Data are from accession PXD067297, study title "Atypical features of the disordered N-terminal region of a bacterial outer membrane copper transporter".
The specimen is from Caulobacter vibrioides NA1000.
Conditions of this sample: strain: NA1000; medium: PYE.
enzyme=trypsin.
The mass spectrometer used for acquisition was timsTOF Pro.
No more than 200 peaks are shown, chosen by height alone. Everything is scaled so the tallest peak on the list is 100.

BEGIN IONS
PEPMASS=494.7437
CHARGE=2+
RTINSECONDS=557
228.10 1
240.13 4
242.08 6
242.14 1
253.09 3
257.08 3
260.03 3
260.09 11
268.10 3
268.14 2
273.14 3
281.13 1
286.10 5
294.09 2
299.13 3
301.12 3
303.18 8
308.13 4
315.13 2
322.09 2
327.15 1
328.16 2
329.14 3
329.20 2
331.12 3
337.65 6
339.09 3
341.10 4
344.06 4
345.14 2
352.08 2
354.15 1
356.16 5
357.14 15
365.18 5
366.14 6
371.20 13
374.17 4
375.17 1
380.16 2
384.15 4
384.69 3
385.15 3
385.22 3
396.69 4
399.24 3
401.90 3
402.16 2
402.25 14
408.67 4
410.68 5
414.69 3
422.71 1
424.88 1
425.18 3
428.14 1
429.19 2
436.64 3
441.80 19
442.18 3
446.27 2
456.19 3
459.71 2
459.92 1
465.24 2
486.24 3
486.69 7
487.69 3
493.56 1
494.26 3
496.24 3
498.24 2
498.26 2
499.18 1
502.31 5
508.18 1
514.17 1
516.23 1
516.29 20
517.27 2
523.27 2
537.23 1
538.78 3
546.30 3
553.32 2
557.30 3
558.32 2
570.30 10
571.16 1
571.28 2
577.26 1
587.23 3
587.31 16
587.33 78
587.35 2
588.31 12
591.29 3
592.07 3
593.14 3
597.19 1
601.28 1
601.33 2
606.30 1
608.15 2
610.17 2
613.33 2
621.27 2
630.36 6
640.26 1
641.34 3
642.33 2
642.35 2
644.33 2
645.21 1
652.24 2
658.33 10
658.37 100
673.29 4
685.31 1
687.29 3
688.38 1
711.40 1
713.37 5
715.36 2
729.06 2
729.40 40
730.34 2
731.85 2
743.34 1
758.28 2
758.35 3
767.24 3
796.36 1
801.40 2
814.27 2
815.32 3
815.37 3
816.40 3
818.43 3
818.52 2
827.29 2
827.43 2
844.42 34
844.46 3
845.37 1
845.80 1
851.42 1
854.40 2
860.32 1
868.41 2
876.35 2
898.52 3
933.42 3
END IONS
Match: GSDAAANVQR (confidence 99%)
Modified residues: none
Explained intensity: 47%
Bond coverage: 7 of 9
Protein's organism: Caulobacter vibrioides
Residues the ladder does not order: G1-S2, Q9-R10
Peak identities: y2 at 303.18, y3 at 402.25, y4 at 516.29, y5 at 587.33, y6 at 658.37, y7 at 729.40, y8 at 844.42, y8++ at 422.71, b3 at 260.09, b4 at 331.12, b5 at 402.16, b7 at 587.23, y3-NH3 at 385.22, y5-NH3 at 570.30, y6-NH3 at 641.34, b3-H2O at 242.08, b5-H2O at 384.15, b9-H2O at 796.36, precursor-NH3++ at 486.24, AAAN internal at 328.16, SDAA internal at 345.14